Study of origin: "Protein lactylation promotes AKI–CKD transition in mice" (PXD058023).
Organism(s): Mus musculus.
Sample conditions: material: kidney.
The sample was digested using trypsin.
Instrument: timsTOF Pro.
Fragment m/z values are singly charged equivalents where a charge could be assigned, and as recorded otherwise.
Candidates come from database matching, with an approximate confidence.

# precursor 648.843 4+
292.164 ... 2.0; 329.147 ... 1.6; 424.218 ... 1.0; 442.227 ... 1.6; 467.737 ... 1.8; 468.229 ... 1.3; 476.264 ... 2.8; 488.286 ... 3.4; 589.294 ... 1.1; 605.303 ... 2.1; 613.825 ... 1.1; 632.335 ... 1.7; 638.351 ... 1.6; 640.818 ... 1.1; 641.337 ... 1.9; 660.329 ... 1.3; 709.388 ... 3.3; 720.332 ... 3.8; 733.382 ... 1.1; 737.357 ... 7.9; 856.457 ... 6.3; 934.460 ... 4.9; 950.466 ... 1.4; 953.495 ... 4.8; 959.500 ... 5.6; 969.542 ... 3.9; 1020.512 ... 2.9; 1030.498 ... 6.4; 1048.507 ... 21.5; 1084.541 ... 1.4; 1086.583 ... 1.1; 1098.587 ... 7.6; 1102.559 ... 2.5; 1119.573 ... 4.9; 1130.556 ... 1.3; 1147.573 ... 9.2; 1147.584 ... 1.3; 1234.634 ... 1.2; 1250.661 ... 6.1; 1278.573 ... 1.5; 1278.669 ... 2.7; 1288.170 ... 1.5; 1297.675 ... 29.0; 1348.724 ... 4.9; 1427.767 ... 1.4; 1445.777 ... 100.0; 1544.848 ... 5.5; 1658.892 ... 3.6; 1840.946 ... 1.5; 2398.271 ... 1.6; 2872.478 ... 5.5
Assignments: YK internal 292.164, b8++ 467.737, b5 476.264, PVYK internal 488.286, b6 605.303, y5 632.335, b7 720.332, y6 733.382, b8 934.460, a9 1020.512, b9-H2O 1030.498, b9 1048.507, y9 1086.583, b10-NH3 1130.556, b10 1147.573, y11 1348.724, y12-H2O 1427.767, y12 1445.777, y13 1544.848, y14 1658.892, y20 2398.271
Putative peptide: GHPALEDK(+86.04)NVPVYKPQTLDTQR 0.90
Theoretical neutral mass: 2591.3344 Da | Cleavages seen: 11 of 21 | From protein: Choline dehydrogenase, mitochondrial (Chdh, Q8BJ64) | Protein positions: 575-596 | Taxon: Mus musculus